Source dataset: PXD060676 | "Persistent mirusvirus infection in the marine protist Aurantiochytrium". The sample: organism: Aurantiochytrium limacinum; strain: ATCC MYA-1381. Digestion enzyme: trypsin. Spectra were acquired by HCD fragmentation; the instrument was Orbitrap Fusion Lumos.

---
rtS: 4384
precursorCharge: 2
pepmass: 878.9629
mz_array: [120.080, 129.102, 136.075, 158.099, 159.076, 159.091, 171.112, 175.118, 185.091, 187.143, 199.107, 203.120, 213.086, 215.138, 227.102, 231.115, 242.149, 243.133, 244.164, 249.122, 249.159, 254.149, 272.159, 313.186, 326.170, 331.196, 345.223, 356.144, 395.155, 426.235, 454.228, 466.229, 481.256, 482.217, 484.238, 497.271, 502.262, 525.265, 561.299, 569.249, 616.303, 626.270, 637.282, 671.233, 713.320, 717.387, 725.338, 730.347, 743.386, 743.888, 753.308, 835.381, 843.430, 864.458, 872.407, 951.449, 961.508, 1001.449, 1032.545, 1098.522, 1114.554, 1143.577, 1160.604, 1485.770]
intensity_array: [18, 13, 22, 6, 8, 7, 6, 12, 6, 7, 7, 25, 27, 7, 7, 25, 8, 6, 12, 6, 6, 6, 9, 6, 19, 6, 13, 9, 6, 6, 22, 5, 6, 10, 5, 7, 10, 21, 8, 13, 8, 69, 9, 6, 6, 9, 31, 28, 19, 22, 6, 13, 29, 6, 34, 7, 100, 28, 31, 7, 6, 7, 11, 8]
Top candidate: unknown
Precursor neutral mass: 1755.911 Da